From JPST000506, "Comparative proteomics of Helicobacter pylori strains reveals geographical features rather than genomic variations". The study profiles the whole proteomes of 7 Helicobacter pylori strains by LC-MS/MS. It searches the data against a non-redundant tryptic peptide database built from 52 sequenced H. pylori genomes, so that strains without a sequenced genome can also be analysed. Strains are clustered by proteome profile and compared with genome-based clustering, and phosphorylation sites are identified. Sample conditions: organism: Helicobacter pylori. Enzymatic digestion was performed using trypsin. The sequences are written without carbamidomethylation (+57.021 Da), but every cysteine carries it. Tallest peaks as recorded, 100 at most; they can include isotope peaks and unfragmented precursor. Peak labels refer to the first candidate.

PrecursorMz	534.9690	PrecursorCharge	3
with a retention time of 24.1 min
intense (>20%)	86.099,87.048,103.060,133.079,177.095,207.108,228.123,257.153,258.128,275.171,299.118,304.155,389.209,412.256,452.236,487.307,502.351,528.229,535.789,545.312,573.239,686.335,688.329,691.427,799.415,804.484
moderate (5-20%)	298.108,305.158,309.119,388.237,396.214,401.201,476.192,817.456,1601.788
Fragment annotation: y2 275.171, b7 686.335, y6 691.427, b8 799.415, y7 804.484
Candidates: {"GGLESEILLGFVLQK": 0.90}
Mods: none; Chemical formula: C74H123N17O22; Error: -11.0 ppm; Explained intensity: 23%; Backbone bonds with an ion: 4 of 14; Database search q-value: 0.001; Measured neutral mass: 1601.885 Da